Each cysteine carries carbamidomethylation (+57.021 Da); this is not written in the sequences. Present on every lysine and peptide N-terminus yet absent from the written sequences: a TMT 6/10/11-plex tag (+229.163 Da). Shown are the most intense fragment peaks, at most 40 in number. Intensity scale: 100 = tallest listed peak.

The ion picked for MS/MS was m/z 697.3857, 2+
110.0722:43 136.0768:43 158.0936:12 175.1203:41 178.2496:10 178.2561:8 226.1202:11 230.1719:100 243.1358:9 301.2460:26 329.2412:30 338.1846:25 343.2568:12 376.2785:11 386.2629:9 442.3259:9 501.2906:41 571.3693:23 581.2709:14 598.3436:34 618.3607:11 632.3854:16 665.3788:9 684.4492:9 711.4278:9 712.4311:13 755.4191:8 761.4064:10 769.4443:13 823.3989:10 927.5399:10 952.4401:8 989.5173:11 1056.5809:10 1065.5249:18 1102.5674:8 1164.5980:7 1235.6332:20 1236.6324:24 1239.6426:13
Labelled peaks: 136.08 -> immonium Y, 158.09 -> y1-NH3, 175.12 -> y1, 230.17 -> tag ion, 301.25 -> a1, 329.24 -> b1, 338.18 -> y2, 442.33 -> b2, 571.37 -> b3, 581.27 -> y5, 684.45 -> b4, 823.40 -> y7, 927.54 -> b7, 952.44 -> y8, 1056.58 -> b8, 1065.52 -> y9
Putative IDs:
  VLQ[+0.9840]IEGGEYR [99%]
Chemical formula: C59[13C]4H101N14[15N]O20; Bonds covered: 8 of 9; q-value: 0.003; Taxon: Desulfitobacterium hafniense; Observed mass: 1392.757 Da; Order not fixed by the main ion series: none

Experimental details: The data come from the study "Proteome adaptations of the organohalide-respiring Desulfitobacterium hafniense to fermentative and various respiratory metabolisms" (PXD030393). The sample derives from Desulfitobacterium hafniense DCB-2. Proteins were cut into peptides with trypsin. These are HCD spectra acquired on Orbitrap Fusion Lumos.